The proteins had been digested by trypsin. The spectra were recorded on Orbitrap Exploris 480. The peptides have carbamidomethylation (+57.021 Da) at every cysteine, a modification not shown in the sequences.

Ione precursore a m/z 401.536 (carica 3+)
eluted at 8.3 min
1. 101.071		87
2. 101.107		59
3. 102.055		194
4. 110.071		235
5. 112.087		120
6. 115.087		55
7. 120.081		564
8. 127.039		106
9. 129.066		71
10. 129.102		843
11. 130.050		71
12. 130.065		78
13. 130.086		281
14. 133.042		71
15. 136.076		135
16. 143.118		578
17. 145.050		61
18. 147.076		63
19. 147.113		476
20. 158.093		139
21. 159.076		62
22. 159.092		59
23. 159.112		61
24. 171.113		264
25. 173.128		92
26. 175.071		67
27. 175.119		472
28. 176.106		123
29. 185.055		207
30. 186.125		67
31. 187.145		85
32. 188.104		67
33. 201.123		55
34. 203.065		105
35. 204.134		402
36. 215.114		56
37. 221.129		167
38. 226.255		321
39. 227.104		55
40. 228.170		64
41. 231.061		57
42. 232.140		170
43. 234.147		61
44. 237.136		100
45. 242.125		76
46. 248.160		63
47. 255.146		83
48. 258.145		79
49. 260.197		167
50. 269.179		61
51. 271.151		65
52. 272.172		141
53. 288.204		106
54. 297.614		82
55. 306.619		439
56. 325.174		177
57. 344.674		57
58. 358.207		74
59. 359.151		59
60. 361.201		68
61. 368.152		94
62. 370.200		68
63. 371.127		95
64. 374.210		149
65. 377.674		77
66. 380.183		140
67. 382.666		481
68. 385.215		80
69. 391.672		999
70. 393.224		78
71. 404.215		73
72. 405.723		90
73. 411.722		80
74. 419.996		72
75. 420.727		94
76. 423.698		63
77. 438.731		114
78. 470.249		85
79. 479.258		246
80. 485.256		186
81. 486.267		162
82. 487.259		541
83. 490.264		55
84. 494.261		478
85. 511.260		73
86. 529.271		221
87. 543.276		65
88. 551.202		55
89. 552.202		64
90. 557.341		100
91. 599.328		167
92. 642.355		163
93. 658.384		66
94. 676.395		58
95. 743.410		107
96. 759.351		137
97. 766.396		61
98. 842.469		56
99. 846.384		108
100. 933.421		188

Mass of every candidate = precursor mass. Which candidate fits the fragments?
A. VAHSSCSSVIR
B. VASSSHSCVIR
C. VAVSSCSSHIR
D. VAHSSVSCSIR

C; VAVSSCSSHIR.

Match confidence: firm, 99%
Fragment ions:
mz,ion
143.12,a2
175.12,y1
171.11,b2
110.07,H immonium
933.42,y8
599.33,y5
380.18,y6²⁺
158.09,y1-NH3
759.35,y6
112.09,R-NH3 immonium
846.38,y7
288.20,y2
133.04,C(cam) immonium
423.70,y7²⁺